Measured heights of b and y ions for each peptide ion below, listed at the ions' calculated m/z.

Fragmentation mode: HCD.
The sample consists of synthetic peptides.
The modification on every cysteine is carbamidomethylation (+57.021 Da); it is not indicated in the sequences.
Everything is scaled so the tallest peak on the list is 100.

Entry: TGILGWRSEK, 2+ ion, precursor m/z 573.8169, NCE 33
m/z 147.113 (9) [y1+]
m/z 159.076 (12) [b2+]
m/z 272.160 (52) [b3+]
m/z 276.155 (1) [y2+]
m/z 353.188 (1) [y5++]
m/z 363.187 (3) [y3+]
m/z 381.698 (3) [y6++]
m/z 385.245 (3) [b4+]
m/z 438.240 (32) [y7++]
m/z 442.266 (1) [b5+]
m/z 494.782 (15) [y8++]
m/z 500.764 (1) [b9++]
m/z 519.289 (7) [y4+]
m/z 523.293 (14) [y9++]
m/z 628.345 (1) [b6+]
m/z 705.368 (15) [y5+]
m/z 762.389 (100) [y6+]
m/z 784.446 (2) [b7+]
m/z 871.478 (2) [b8+]
m/z 875.473 (80) [y7+]
m/z 988.557 (5) [y8+]
m/z 1000.521 (7) [b9+]
m/z 1045.579 (4) [y9+]

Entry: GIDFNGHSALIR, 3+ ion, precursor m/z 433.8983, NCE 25
m/z 171.113 (11) [b2+]
m/z 175.119 (4) [y1+]
m/z 286.140 (3) [b3+]
m/z 348.711 (3) [y6++]
m/z 377.222 (6) [y7++]
m/z 434.243 (100) [y8++]
m/z 507.778 (13) [y9++]
m/z 559.356 (8) [y5+]
m/z 565.291 (88) [y10++]
m/z 696.415 (3) [y6+]
m/z 753.437 (6) [y7+]

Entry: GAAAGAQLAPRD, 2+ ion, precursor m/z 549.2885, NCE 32
m/z 129.066 (24) [b2+]
m/z 134.045 (1) [y1+]
m/z 200.103 (86) [b3+]
m/z 271.140 (19) [b4+]
m/z 290.146 (3) [y2+]
m/z 328.162 (20) [b5+]
m/z 350.193 (4) [y6++]
m/z 385.711 (2) [y7++]
m/z 387.199 (62) [y3+]
m/z 399.199 (14) [b6+]
m/z 414.222 (1) [y8++]
m/z 449.741 (3) [y9++]
m/z 458.236 (67) [y4+]
m/z 485.259 (2) [y10++]
m/z 520.778 (1) [y11++]
m/z 527.257 (4) [b7+]
m/z 571.320 (52) [y5+]
m/z 640.341 (5) [b8+]
m/z 699.378 (47) [y6+]
m/z 711.378 (3) [b9+]
m/z 770.416 (25) [y7+]
m/z 827.437 (100) [y8+]
m/z 898.474 (32) [y9+]
m/z 969.511 (9) [y10+]

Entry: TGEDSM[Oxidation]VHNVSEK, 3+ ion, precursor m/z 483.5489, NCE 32
m/z 147.113 (56) [y1+]
m/z 159.076 (91) [b2+]
m/z 288.119 (10) [b3+]
m/z 363.187 (45) [y3+]
m/z 462.256 (18) [y4+]
m/z 480.234 (15) [y8++]
m/z 523.750 (56) [y9++]
m/z 576.299 (29) [y5+]
m/z 581.264 (71) [y10++]
m/z 645.785 (43) [y11++]
m/z 674.296 (100) [y12++]
m/z 713.358 (68) [y6+]
m/z 812.426 (37) [y7+]

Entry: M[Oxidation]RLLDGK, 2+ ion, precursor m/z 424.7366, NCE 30
m/z 147.113 (21) [y1+]
m/z 204.134 (100) [y2+]
m/z 304.144 (3) [b2+]
m/z 319.161 (6) [y3+]
m/z 323.173 (1) [b5++]
m/z 351.219 (1) [y6++]
m/z 417.228 (5) [b3+]
m/z 432.245 (2) [y4+]
m/z 530.312 (7) [b4+]
m/z 545.329 (3) [y5+]
m/z 645.339 (50) [b5+]
m/z 702.360 (9) [b6+]

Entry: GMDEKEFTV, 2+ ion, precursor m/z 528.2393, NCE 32
m/z 118.086 (100) [y1+]
m/z 189.069 (45) [b2+]
m/z 219.134 (52) [y2+]
m/z 304.096 (21) [b3+]
m/z 433.139 (12) [b4+]
m/z 561.234 (12) [b5+]
m/z 623.340 (27) [y5+]
m/z 690.276 (37) [b6+]
m/z 752.383 (15) [y6+]
m/z 837.345 (39) [b7+]
m/z 867.409 (70) [y7+]
m/z 938.392 (23) [b8+]

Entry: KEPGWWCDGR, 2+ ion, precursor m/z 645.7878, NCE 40
m/z 175.119 (30) [y1+]
m/z 232.140 (100) [y2+]
m/z 258.145 (11) [b2+]
m/z 347.167 (10) [y3+]
m/z 507.198 (31) [y4+]
m/z 517.219 (8) [y8++]
m/z 693.277 (49) [y5+]
m/z 879.357 (21) [y6+]
m/z 936.378 (51) [y7+]
m/z 1033.431 (63) [y8+]
m/z 1162.474 (5) [y9+]

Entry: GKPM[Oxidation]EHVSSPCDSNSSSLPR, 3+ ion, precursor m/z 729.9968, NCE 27
m/z 175.119 (4) [y1+]
m/z 186.124 (34) [b2+]
m/z 272.172 (16) [y2+]
m/z 348.660 (4) [b6++]
m/z 385.256 (3) [y3+]
m/z 398.195 (8) [b7++]
m/z 441.711 (6) [b8++]
m/z 472.288 (6) [y4+]
m/z 485.227 (8) [b9++]
m/z 559.320 (16) [y5+]
m/z 610.272 (100) [y11++]
m/z 613.768 (7) [b11++]
m/z 646.352 (21) [y6+]
m/z 653.788 (19) [y12++]
m/z 671.282 (18) [b12++]
m/z 696.313 (5) [b6+]
m/z 697.304 (10) [y13++]
m/z 714.798 (10) [b13++]
m/z 746.838 (4) [y14++]
m/z 760.395 (18) [y7+]
m/z 771.819 (8) [b14++]
m/z 795.382 (11) [b7+]
m/z 815.335 (11) [b15++]
m/z 847.427 (23) [y8+]
m/z 882.414 (9) [b8+]
m/z 902.367 (4) [b17++]
m/z 958.909 (4) [b18++]
m/z 962.454 (21) [y9+]
m/z 969.446 (34) [b9+]
m/z 1001.933 (58) [y18++]
m/z 1122.484 (10) [y10+]
m/z 1219.537 (21) [y11+]
m/z 1393.601 (7) [y13+]